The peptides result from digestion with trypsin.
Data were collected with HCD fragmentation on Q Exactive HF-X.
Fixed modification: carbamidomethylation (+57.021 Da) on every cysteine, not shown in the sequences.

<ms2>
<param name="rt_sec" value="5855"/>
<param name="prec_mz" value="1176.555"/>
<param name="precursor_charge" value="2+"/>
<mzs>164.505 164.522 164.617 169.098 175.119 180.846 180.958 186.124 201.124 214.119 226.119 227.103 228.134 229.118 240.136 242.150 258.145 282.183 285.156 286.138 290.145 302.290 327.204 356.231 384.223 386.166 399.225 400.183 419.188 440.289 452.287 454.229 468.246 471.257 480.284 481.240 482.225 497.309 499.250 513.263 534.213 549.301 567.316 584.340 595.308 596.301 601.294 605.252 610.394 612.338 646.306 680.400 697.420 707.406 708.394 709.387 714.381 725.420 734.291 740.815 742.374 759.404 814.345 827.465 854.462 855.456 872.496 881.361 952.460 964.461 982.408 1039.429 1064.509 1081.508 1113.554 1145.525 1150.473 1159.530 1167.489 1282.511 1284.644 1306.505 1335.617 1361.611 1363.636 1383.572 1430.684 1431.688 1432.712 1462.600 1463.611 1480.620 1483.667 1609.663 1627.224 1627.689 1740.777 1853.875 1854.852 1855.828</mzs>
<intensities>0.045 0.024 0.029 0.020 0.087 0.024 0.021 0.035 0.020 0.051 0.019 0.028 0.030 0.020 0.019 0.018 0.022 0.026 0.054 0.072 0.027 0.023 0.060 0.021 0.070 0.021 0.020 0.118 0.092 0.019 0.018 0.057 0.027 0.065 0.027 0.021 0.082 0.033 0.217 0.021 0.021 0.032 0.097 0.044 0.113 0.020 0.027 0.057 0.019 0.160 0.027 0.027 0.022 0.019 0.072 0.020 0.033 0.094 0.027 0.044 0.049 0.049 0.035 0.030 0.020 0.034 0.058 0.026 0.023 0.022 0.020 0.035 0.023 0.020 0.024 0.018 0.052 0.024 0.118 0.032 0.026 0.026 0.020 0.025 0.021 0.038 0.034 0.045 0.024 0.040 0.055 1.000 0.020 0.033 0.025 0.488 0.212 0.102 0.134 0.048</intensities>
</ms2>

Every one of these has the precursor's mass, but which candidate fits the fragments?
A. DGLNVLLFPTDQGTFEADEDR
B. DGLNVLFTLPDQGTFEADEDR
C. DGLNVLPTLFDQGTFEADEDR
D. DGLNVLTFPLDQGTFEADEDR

Option: A; peptide: DGLNVLLFPTDQGTFEADEDR. b and y ions matched: 24 for A, 18 for B, 18 for C and 17 for D.

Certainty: 0.99
Peak identities: 175.119: y1+, 290.145: y2+, 419.188: y3+, 534.213: y4+, 605.252: y5+, 734.291: y6+, 881.361: y7+, 982.408: y8+, 1039.429: y9+, 1167.489: y10+, 1282.511: y11+, 1383.572: y12+, 1480.620: y13+, 740.815: y13++, 1627.689: y14+, 814.345: y14++, 1740.777: y15+, 1853.875: y16+, 286.138: b3+, 400.183: b4+, 499.250: b5+, 612.338: b6+, 725.420: b7+, 872.496: b8+, 1150.473: y10-NH3+, 1462.600: y13-H2O+, 1463.611: y13-NH3+, 1609.663: y14-H2O+, 1081.508: y19-H2O++, 481.240: b5-H2O+, 482.225: b5-NH3+, 595.308: b6-NH3+, 707.406: b7-H2O+, 708.394: b7-NH3+, 854.462: b8-H2O+, 855.456: b8-NH3+, 258.145: a3+, 471.257: a5+, 584.340: a6+, 697.420: a7+, 186.124: int. NV-CO, 214.119: int. NV, 228.134: int. LN, 285.156: int. GLN, 327.204: int. LNV, 384.223: int. GLNV, 440.289: int. LNVL